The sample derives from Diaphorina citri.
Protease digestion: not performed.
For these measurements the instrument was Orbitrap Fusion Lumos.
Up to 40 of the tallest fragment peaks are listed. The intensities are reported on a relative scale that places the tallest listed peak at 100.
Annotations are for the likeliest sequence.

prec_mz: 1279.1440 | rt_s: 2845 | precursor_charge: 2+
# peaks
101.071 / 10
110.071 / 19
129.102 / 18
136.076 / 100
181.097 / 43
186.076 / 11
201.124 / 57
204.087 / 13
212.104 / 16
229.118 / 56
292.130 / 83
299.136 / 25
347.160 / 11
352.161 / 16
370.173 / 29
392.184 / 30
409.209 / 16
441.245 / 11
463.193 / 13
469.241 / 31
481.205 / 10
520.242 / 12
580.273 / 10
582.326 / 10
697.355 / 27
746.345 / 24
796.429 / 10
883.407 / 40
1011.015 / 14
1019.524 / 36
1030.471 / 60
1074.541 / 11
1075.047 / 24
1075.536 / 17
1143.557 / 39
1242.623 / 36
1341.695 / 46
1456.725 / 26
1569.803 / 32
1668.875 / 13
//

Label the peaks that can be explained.
746.345,y6
883.407,y7
1030.471,y8
1143.557,y9
1242.623,y10
1341.695,y11
1456.725,y12
1569.803,y13
1668.875,y14
1019.524,y18++
229.118,b2
392.184,b3
520.242,b4
1011.015,y18-NH3++
1074.541,y19-H2O++
1075.047,y19-NH3++
201.124,a2
212.104,internal-PN
292.130,internal-YQ
299.136,internal-PNS
370.173,internal-PNSA
469.241,internal-PNSAV
582.326,internal-PNSAVL
101.071,imm Q
110.071,imm H
136.076,imm Y

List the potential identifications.
- DIYQPNSAVLDVVIFHRDDNNI, almost certain, 99%

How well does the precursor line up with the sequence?
The error is +4.9 ppm, given a calculated m/z of 1279.1377.

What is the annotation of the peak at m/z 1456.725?
Peak at m/z 1456.725, assigned y12: the last 12 residues (DVVIFHRDDNNI), charge 1+.